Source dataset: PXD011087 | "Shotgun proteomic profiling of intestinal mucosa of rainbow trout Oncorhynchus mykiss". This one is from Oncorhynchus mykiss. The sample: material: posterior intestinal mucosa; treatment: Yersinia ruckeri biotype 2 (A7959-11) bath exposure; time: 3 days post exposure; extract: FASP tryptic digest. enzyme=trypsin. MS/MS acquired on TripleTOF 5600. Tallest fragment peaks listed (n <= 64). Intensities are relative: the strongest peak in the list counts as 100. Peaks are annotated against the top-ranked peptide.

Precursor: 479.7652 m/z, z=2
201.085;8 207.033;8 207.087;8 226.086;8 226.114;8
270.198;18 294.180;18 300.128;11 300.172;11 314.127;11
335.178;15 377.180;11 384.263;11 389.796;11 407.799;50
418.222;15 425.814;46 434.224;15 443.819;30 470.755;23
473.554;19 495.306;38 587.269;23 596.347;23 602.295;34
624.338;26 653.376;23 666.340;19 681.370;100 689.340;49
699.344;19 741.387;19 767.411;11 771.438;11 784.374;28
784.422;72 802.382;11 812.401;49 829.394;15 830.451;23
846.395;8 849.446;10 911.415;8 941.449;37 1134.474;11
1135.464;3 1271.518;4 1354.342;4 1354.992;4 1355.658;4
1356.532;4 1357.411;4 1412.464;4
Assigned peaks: 335.178 [y3 +GMK] | 689.340 [y6 +PQE] | 270.198 [b2 +RI] | 495.306 [b4 +PQ] | 624.338 [b5 +E] | 681.370 [b6 +G] | 812.401 [b7 +M] | 653.376 [a6] | 784.422 [a7] | 470.755 [p-H2O^2]
Putative IDs: {"RIPQEGMK": "90%"}
Chemical formula: C40H71N13O12S
Matched intensity: 39%
Bond coverage: 5 of 7
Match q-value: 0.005
Residues whose order the peaks leave open: R1-I2, P3-Q4